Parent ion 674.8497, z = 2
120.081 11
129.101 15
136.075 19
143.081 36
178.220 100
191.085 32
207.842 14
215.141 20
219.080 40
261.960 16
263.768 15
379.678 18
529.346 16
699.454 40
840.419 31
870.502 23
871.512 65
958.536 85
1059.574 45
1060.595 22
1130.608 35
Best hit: SMATSGDGLLQLR
Reliability: firm
Modified residues: none
Elemental formula: C55H97N17O20S
Error: +2.4 ppm
Intensity explained: 51%
Cleavages seen: 6 of 12
Marked peaks:
120.081 11 unassigned
129.101 15 unassigned
136.075 19 unassigned
143.081 36 unassigned
178.220 100 unassigned
191.085 32 a2
207.842 14 unassigned
215.141 20 unassigned
219.080 40 b2
261.960 16 unassigned
263.768 15 unassigned
379.678 18 unassigned
529.346 16 y4
699.454 40 y6
840.419 31 unassigned
870.502 23 unassigned
871.512 65 y8
958.536 85 y9
1059.574 45 y10
1060.595 22 unassigned
1130.608 35 y11

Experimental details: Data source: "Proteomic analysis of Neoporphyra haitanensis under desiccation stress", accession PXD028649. Origin (species): Pyropia haitanensis. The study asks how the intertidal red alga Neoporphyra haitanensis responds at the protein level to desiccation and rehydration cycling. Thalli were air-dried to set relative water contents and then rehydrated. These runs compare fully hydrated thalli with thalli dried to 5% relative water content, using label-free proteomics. Cleaved with trypsin. Mass spectrometer: Orbitrap Fusion Lumos. Fragmentation method: HCD.